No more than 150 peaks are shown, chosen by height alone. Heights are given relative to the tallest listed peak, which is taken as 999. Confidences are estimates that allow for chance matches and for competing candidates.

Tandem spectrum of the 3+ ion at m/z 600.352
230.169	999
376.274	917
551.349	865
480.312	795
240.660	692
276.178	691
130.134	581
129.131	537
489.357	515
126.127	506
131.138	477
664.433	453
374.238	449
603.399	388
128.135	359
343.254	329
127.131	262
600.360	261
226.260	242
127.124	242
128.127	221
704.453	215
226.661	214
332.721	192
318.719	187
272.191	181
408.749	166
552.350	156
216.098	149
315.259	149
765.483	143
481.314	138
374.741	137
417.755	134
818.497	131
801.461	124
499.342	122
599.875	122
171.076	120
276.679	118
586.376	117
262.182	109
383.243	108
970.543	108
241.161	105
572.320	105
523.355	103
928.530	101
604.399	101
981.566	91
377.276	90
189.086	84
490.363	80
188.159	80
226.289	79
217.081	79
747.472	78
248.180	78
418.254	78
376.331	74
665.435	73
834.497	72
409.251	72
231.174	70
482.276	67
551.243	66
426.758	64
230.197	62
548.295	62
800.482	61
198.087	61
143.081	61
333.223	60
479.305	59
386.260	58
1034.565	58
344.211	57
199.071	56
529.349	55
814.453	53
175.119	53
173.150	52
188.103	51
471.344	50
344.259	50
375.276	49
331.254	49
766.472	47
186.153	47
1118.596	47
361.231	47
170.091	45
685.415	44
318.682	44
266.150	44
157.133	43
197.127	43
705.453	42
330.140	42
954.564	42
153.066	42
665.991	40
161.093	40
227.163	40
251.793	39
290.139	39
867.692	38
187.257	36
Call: (+229.16)-IHALTSENTNLK(+229.16) 99%
Modified residues: a TMT 6/10/11-plex tag on the N-terminus and a TMT 6/10/11-plex tag on K12 | Share of listed intensity explained: 80% | Bonds covered: 11 of 11 | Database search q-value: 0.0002 | From protein: Uveal autoantigen with coiled-coil domains and ankyrin repeats (UACA, Q9BZF9) | Protein's organism: Homo sapiens | Observed mass: 1798.034 Da | Order not fixed by the main ion series: none
What each peak is: 230.169 tag ion, 376.274 y(1), 551.349 b(3), 480.312 b(2), 240.660 b(2)^2, 276.178 b(3)^2, 130.134 tag reporter, 129.131 tag reporter, 489.357 y(2), 126.127 tag reporter, 131.138 tag reporter, 664.433 b(4), 374.238 b(5)-H2O^2, 603.399 y(3), 128.135 tag reporter, 343.254 b(1), 127.131 tag reporter, 127.124 tag reporter, 128.127 tag reporter, 704.453 y(4), 332.721 b(4)^2, 552.350 b(3) 13C, 216.098 internal NT, 315.259 a(1), 765.483 b(5), 481.314 b(2) 13C, 374.741 b(5)-H2O^2 13C, 417.755 b(6)-H2O^2, 818.497 y(5), 801.461 y(5)-NH3, 171.076 internal TS-H2O, 276.679 b(3)^2 13C, 586.376 y(3)-NH3, 383.243 b(5)^2, 241.161 b(2)^2 13C, 523.355 a(3), 604.399 y(3) 13C, 981.566 b(7), 377.276 y(1) 13C, 189.086 internal TS, 490.363 y(2) 13C, 217.081 internal SE, 747.472 b(5)-H2O, 418.254 b(6)-H2O^2 13C, 665.435 b(4) 13C, 834.497 b(6)-H2O, 231.174 tag ion 13C, 482.276 b(7)-H2O^2, 426.758 b(6)^2, 548.295 b(8)^2, 800.482 y(5)-H2O, 198.087 internal NT-H2O, 333.223 b(4)^2 13C, 1034.565 y(7), 344.211 y(4)-NH3^2, 199.071 internal SE-H2O, 188.103 internal NT-CO, 344.259 b(1) 13C, 1118.596 y(8)-NH3, 705.453 y(4) 13C, 330.140 internal NTN, 161.093 internal TS-CO

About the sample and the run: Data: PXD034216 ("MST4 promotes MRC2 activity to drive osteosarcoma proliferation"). Source organism: Homo sapiens. Conditions of this sample: strain: SaOS-2; material: osteosarcoma cells; tmt mix: MST4 overexpression and empty vector control, three replicates each. The peptides come from proteins digested with trypsin. Spectra were acquired by HCD fragmentation; the instrument was Orbitrap Fusion.